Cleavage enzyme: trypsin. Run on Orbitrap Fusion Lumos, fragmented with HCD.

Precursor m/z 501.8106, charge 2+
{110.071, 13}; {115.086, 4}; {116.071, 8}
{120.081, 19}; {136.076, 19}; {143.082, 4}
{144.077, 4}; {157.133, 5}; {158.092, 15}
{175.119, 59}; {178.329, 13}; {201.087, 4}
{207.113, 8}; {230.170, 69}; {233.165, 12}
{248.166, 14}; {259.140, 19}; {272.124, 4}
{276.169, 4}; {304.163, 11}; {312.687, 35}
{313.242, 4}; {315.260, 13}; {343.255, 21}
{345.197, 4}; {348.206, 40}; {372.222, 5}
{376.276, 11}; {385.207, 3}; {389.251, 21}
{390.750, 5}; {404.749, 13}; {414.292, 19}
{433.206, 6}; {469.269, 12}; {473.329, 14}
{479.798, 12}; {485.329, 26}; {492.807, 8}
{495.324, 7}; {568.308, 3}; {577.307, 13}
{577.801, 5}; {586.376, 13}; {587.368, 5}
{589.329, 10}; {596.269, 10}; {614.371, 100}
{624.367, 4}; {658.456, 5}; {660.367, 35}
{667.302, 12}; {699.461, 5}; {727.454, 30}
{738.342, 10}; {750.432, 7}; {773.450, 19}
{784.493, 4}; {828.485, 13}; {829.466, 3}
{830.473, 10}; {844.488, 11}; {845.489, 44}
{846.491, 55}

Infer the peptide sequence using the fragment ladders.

Taking the precursor at m/z 501.8106 with its charge of 2+, we get a neutral mass of 1001.607 Da.

Starting from water plus a proton (19.018), the y series reads from the C-terminus:
y1 175.119: +156.101 = R
y2 276.169: +101.050 = T
y3 389.251: +113.082 = L/I
y5 589.329: +200.078 = perhaps A + E (order unknown)
y6 660.367: +71.038 = A
Spacing between the final y ion and MH+: 342.25 = L/I with the terminal +229.16

In the b series, reading runs from the N-terminus and begins at a proton (1.007):
b1 343.255: +342.248 = L/I with the terminal +229.16
b2 414.292: +71.037 = A
b3 485.329: +71.037 = A
b4 614.371: +129.042 = E
b5 727.454: +113.083 = L/I
Subtract the last b ion from the whole peptide (MH+, less water): 257.15 = perhaps R + T (order unknown)

The sequence assigned to this spectrum is [TMT6plex]-LAAEITR, and its computed mass is 1001.607 Da. The ladders do not distinguish L from I.

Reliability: confident, 99%
Fragment assignments: 158.092 (y1-NH3) | 175.119 (y1) | 230.170 (cleaved tag) | 259.140 (y2-NH3) | 272.124 (int(AAE)) | 276.169 (y2) | 315.260 (a1) | 343.255 (b1) | 372.222 (y3-NH3) | 385.207 (int(AAEI)) | 389.251 (y3) | 414.292 (b2) | 485.329 (b3) | 492.807 (p-H2O++) | 586.376 (a4) | 589.329 (y5) | 614.371 (b4) | 660.367 (y6) | 699.461 (a5) | 727.454 (b5)